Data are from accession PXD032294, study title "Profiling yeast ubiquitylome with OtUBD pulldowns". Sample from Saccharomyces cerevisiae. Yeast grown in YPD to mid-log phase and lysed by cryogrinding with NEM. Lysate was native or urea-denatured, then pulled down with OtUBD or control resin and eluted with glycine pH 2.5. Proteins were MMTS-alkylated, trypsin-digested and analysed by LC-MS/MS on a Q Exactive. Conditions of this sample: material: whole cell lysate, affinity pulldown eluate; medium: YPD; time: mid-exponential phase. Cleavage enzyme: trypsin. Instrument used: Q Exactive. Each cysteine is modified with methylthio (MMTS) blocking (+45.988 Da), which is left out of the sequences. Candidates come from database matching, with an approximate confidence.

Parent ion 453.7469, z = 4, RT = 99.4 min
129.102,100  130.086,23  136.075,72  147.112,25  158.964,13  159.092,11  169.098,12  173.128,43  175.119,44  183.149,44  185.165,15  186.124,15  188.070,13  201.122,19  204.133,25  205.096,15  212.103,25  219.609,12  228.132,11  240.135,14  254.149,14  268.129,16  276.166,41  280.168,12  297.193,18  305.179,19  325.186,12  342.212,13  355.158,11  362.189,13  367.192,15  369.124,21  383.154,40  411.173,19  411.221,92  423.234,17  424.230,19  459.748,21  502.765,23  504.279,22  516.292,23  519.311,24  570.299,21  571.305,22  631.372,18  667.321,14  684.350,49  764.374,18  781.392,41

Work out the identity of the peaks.
175.12  y1
276.17  y2
423.23  y3
570.30  y4
684.35  y5
781.39  y6
764.37  y13 2+
411.22  b7 2+
459.75  b8 2+
516.29  b9 2+
667.32  y5-NH3
367.19  b6-NH3 2+
325.19  internal IPN

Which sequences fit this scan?
RKHNVDAPIPNFFTR (confidence 0.99)

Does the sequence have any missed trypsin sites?
Cleavage was missed after R1 and K2, for a total of 2.

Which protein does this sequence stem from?
Vacuolar amino acid transporter 3 (AVT3, P36062), residues 228 to 242.

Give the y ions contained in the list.
y1, y2, y3, y4, y5, y6 and y13.